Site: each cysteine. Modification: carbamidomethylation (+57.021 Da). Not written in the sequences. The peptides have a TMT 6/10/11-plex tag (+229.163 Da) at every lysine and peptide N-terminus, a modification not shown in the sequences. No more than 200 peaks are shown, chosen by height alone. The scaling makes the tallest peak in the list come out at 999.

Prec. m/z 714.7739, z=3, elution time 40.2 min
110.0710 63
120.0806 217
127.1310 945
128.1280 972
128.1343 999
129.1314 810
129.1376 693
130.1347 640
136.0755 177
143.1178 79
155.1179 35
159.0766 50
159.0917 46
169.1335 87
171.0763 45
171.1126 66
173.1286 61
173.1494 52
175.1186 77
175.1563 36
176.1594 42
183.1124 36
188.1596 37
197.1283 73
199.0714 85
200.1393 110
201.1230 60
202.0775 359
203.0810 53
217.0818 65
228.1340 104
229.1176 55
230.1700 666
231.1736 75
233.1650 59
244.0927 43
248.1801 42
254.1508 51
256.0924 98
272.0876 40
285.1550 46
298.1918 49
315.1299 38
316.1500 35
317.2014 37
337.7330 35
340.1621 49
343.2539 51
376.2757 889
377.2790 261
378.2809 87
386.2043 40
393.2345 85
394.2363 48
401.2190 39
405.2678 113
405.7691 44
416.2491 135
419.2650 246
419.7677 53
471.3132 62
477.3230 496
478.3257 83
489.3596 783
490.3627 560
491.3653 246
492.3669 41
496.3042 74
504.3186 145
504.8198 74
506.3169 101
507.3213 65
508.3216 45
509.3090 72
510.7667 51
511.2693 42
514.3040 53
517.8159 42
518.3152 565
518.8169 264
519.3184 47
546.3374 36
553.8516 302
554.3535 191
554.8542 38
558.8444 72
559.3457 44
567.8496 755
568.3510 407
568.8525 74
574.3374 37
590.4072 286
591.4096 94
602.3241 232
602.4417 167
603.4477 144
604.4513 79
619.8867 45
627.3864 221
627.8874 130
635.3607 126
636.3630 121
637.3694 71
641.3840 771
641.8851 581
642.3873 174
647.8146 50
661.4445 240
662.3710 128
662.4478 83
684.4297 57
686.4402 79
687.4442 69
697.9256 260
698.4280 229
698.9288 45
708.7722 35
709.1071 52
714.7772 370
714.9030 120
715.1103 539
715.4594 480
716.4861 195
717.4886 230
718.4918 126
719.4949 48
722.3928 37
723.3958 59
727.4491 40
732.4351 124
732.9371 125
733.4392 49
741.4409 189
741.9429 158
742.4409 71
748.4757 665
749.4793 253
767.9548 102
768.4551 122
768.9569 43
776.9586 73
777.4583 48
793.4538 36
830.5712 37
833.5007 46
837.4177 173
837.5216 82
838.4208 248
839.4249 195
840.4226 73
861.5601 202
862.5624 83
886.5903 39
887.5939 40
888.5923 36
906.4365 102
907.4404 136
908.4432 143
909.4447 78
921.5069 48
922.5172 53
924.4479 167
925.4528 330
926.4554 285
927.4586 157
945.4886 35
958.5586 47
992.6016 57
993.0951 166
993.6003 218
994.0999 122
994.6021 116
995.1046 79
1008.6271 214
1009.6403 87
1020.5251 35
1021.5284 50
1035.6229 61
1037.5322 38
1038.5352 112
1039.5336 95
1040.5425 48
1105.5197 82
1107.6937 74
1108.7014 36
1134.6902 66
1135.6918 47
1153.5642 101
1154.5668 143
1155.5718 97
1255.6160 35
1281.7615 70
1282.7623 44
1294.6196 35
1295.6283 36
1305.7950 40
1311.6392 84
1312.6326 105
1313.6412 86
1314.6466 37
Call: SKYPTVFISALTK (about even, 60%) / SKYPTVFISAITK (about even, 40%)
The I/L forms fit the peaks equally well.
Neutral mass: 2141.300 Da
What each peak is for the leading candidate:
* 376.28 = y1 +K
* 477.32 = y2 +T
* 590.41 = y3 +L
* 661.44 = y4 +A
* 748.48 = y5 +S
* 861.56 = y6 +I
* 1008.63 = y7 +F
* 1107.69 = y8 +V
* 1305.80 = y10 +PT
* 317.20 = b1 +S
* 337.73 = b2^2 +K
* 837.52 = b3 +Y
* 419.27 = b3^2
* 1035.62 = b5 +PT
* 518.32 = b5^2
* 1134.69 = b6 +V
* 567.85 = b6^2
* 1281.76 = b7 +F
* 641.38 = b7^2
* 697.93 = b8^2 +I
* 741.44 = b9^2 +S
* 776.96 = b10^2 +A
* 833.50 = b11^2 +L
* 496.30 = y7-NH3^2
* 509.31 = b5-H2O^2
* 558.84 = b6-H2O^2
* 732.44 = b9-H2O^2
* 767.95 = b10-H2O^2
* 708.77 = parent-H2O^3
* 709.11 = parent-NH3^3
* 714.78 = parent^3
* 159.08 = int. SA
* 173.13 = int. TV-CO
* 183.11 = int. TV-H2O
* 201.12 = int. TV
* 120.08 = F immonium
* 136.08 = Y immonium
* 230.17 = tag ion
* 127.13 = tag reporter
* 128.13 = tag reporter
* 128.13 = tag reporter
* 129.13 = tag reporter
* 129.14 = tag reporter
* 130.13 = tag reporter
* 231.17 = tag ion M+1
* 377.28 = y1 M+1
* 378.28 = y1 M+2
* 419.77 = b3^2 M+1
* 478.33 = y2 M+1
* 518.82 = b5^2 M+1
* 519.32 = b5^2 M+2
* 559.35 = b6-H2O^2 M+1
* 568.35 = b6^2 M+1
* 568.85 = b6^2 M+2
* 591.41 = y3 M+1
* 641.89 = b7^2 M+1
* 642.39 = b7^2 M+2
* 662.45 = y4 M+1
* 698.43 = b8^2 M+1
* 698.93 = b8^2 M+2
* 715.11 = parent^3 M+1
* 732.94 = b9-H2O^2 M+1
* 733.44 = b9-H2O^2 M+2
* 741.94 = b9^2 M+1
* 742.44 = b9^2 M+2
* 749.48 = y5 M+1
* 768.46 = b10-H2O^2 M+1
* 768.96 = b10-H2O^2 M+2
* 777.46 = b10^2 M+1
* 862.56 = y6 M+1
* 1108.70 = y8 M+1
* 1135.69 = b6 M+1
* 1282.76 = b7 M+1

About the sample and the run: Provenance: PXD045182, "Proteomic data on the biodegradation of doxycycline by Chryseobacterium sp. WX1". Sample source (organism): Chryseobacterium sp. P567. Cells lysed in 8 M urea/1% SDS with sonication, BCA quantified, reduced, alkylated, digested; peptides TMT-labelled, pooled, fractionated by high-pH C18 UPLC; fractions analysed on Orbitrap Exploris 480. The sample: strain: WX1; material: cells; time: 24 h; medium: doxycycline degradation medium. Protease used: trypsin. These are HCD spectra acquired on Orbitrap Exploris 480.